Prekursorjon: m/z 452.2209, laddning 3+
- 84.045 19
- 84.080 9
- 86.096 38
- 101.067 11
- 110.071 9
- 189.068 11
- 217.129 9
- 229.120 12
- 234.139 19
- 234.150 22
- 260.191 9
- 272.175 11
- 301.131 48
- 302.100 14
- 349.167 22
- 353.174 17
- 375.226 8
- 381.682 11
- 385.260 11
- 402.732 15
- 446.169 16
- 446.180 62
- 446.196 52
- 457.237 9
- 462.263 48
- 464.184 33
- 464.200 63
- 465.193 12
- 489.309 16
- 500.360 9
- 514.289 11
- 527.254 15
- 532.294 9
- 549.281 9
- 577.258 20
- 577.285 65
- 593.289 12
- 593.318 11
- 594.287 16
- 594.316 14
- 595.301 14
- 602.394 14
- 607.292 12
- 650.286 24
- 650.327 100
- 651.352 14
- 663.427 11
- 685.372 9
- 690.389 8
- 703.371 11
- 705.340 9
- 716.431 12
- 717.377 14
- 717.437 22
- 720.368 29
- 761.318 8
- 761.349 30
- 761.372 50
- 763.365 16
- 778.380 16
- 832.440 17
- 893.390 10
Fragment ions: 650.327 [y6] | 577.285 [b4] | 464.200 [b3] | 446.180 [b3-18] | 462.263 [y4] | 301.131 [b2] | 86.096 [immonium L/I] | 761.349 [y7-17] | 234.150 [y2] | 349.167 [y3] | 84.045 [immonium Q-17] | 353.174 [b5^2+] | 778.380 [y7] | 229.120 [int. ID] | 593.289 [y5] | 381.682 [b6^2+] | 893.390 [b7] | 84.080 [immonium K-17] | 110.071 [immonium H] | 705.340 [b5]
Leading candidate: HYYLQGMIDSK
Match confidence: very high, 99%
Mods: none
Monoisotopic mass: 1353.6387 Da
Precursor error: +1.6 ppm
Matched intensity: 49%
Backbone bonds with an ion: 8 of 10
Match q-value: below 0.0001
Protein match: Vertnin (VRTN, Q9H8Y1)
Organism: Homo sapiens
Neutral mass: 1353.641 Da

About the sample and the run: The sample analysed here came from Homo sapiens. Recorded for this sample: material: induced pluripotent stem cells; strain: 32R1-P32. The digesting enzyme was trypsin. Spectra from TripleTOF 5600.